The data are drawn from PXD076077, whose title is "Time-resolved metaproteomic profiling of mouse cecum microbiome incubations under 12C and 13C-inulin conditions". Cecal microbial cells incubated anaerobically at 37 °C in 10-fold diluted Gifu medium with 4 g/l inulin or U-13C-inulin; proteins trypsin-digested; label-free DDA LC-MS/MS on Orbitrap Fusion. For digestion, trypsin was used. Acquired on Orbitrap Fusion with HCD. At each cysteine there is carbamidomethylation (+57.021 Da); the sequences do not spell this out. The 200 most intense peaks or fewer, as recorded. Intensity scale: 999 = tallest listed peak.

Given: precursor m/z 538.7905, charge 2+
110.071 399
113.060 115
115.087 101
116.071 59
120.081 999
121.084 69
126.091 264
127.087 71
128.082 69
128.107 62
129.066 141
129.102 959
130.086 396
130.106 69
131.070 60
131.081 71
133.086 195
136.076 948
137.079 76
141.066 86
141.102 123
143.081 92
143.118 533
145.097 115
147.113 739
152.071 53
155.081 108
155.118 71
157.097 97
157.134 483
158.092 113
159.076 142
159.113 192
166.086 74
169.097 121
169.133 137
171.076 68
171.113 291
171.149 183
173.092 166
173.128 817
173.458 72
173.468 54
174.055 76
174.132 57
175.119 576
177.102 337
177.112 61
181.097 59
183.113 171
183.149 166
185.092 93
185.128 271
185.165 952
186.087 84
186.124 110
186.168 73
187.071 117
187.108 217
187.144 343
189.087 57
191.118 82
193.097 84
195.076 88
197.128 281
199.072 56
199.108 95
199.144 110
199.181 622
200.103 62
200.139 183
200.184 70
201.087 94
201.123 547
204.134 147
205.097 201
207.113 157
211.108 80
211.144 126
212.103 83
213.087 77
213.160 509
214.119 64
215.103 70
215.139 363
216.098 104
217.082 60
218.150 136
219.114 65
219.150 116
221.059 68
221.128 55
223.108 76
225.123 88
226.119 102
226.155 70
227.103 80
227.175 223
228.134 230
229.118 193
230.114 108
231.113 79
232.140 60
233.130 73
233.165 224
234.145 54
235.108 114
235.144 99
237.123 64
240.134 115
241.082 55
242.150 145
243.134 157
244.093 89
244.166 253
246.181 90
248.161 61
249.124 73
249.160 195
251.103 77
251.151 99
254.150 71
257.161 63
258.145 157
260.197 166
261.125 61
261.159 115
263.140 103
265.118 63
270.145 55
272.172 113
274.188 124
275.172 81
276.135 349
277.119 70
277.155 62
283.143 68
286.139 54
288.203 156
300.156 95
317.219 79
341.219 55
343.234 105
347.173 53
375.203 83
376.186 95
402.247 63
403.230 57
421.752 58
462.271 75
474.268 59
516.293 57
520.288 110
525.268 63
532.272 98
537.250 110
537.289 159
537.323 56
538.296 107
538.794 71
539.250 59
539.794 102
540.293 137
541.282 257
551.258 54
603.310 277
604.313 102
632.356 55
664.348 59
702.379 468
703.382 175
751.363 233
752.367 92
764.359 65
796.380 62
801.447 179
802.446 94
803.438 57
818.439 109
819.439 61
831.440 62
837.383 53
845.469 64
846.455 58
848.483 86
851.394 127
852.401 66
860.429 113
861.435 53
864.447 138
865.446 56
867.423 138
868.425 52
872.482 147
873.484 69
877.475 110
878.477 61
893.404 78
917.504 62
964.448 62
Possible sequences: no confident match
Measured neutral mass: 1075.566 Da